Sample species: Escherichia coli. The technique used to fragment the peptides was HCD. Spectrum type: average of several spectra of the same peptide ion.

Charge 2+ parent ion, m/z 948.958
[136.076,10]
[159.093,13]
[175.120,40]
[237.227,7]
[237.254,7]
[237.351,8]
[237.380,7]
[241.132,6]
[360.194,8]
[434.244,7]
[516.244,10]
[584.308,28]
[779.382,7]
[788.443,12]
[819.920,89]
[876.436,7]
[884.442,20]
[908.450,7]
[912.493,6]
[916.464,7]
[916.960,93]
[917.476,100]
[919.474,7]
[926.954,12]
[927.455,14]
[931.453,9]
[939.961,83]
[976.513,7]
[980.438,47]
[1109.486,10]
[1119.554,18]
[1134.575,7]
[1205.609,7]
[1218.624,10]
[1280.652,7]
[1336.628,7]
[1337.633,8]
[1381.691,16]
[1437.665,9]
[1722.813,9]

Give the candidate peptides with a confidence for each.
EETRYVSDELNTWVR, probability 99%

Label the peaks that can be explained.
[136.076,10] Y immonium
[159.093,13] W immonium
[175.120,40] y1
[237.227,7] unassigned
[237.254,7] unassigned
[237.351,8] unassigned
[237.380,7] unassigned
[241.132,6] unassigned
[360.194,8] unassigned
[434.244,7] unassigned
[516.244,10] b4
[584.308,28] unassigned
[779.382,7] unassigned
[788.443,12] y6
[819.920,89] y13++
[876.436,7] unassigned
[884.442,20] y14++
[908.450,7] unassigned
[912.493,6] unassigned
[916.464,7] unassigned
[916.960,93] unassigned
[917.476,100] y7
[919.474,7] unassigned
[926.954,12] unassigned
[927.455,14] unassigned
[931.453,9] unassigned
[939.961,83] precursor-H2O++
[976.513,7] unassigned
[980.438,47] b8
[1109.486,10] b9
[1119.554,18] y9
[1134.575,7] unassigned
[1205.609,7] unassigned
[1218.624,10] y10
[1280.652,7] unassigned
[1336.628,7] b11
[1337.633,8] b11 M+1
[1381.691,16] y11
[1437.665,9] b12
[1722.813,9] b14

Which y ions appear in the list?
y1, y6, y7, y9, y10, y11, y13 and y14.